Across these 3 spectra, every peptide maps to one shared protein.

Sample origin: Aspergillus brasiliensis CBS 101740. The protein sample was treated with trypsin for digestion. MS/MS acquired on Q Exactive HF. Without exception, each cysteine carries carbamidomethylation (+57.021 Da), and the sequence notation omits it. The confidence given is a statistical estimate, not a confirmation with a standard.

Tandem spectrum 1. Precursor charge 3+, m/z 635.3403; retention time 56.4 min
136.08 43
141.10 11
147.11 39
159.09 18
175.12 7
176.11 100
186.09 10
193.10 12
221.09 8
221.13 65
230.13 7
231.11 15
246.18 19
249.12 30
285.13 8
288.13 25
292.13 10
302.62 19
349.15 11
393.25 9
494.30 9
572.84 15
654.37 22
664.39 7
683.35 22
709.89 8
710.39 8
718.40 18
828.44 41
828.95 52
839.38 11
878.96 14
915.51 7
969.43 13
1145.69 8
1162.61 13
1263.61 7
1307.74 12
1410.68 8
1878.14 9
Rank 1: FTGYQYGGRPLGITFVK
Est. probability: 0.99
Other candidates: none close
Marked peaks: y1 (147.11) | y2 (246.18) | y3 (393.25) | y4 (494.30) | y11(2+) (572.84) | y12 (1307.74) | y12(2+) (654.37) | y13(2+) (718.40) | y15(2+) (828.44) | y16(2+) (878.96) | b2 (249.12) | y13-17(2+) (709.89) | b2-18 (231.11) | b3-18 (288.13) | a2 (221.13) | int. GY-28 (193.10) | int. GY (221.09) | int. YQ (292.13) | int. GYQ (349.15) | immonium Y (136.08) | y15(2+) 13C (828.95)

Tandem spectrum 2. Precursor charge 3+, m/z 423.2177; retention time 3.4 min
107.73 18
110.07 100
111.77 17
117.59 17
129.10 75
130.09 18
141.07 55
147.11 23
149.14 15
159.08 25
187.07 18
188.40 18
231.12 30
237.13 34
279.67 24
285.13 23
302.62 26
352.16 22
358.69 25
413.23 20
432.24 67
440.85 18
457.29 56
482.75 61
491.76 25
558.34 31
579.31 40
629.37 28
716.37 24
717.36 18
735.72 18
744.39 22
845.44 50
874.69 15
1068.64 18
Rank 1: ADVHTDATGRPK
Est. probability: 0.99
Other candidates: none close
Marked peaks: y1 (147.11) | y4 (457.29) | y5(2+) (279.67) | y6 (629.37) | y7 (744.39) | y9(2+) (491.76) | b2 (187.07) | y1-18 (129.10) | y1-17 (130.09) | y9-18(2+) (482.75) | a2 (159.08) | int. VH (237.13) | int. DVH (352.16) | immonium H (110.07)

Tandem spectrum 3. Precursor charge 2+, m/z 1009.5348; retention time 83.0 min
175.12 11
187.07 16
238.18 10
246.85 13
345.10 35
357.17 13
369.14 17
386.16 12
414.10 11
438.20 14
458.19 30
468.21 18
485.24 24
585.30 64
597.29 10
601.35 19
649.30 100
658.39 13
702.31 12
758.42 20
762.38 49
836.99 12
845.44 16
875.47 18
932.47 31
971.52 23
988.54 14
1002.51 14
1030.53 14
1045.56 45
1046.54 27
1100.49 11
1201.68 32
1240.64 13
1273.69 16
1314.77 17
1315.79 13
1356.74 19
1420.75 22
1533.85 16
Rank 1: QAGEVIFADVLLLPNGM[Oxidation]SK
Est. probability: 0.99
Other candidates: none close
Marked peaks: y4 (438.20) | y6 (649.30) | y7 (762.38) | y8 (875.47) | y9 (988.54) | y12 (1273.69) | y13 (1420.75) | y14 (1533.85) | b4 (386.16) | b5 (485.24) | b10 (1030.53) | y6-64 (585.30) | y9-17 (971.52) | y14-18(2+) (758.42) | b4-17 (369.14) | b5-17 (468.21) | int. GE (187.07) | int. AGEV (357.17)

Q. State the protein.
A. RRM domain-containing protein (ASPBRDRAFT_121603, A0A1L9UNF0).

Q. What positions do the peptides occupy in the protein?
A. QAGEVIFADVLLLPNGMSK (129-147), ADVHTDATGRPK (254-265), FTGYQYGGRPLGITFVK (444-460).

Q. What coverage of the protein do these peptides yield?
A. Residues covered: 48; residues in the protein: 487; coverage: 10%.